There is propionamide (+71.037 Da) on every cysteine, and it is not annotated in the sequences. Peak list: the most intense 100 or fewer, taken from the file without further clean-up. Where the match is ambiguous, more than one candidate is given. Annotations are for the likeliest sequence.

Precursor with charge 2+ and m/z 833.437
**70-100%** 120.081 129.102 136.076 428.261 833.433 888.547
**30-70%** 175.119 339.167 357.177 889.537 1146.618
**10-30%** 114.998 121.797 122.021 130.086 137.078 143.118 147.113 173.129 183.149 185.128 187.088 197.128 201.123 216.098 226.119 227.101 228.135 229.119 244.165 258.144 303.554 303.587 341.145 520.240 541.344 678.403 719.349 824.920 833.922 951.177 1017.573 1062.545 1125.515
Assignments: imm Y at 136.08; imm Y 13C at 137.08; y1 at 175.12; a2 at 201.12; int(SQ) at 216.10; int(EP) at 227.10; b2 at 229.12; b3-H2O at 339.17; b3 at 357.18; y4 at 428.26; b4 at 520.24; y5 at 541.34; y6 at 678.40; p-NH3++ at 824.92; p++ at 833.43; y8 at 888.55; y9 at 1017.57; b9 at 1125.52; y10 at 1146.62
Call: [Formyl]-LSQYEEPIHLPGVR [85%]
Mods: formylation on the N-terminus; Molecular formula: C75H116N20O23; Explained intensity: 55%; Bond coverage: 9 of 13; Protein: Propionyl-CoA carboxylase alpha chain, mitochondrial (PCCA, A0A3Q1LYL5); Observed mass: 1664.859 Da

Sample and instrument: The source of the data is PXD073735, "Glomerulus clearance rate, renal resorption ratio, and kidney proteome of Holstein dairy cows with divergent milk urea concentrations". Sample: Bos taurus. Sample conditions: strain: German Holstein; material: kidney cortex and medulla; medium: total mixed ration, 15% crude protein. Enzyme used for proteolysis: trypsin. Acquisition was done on Q Exactive HF.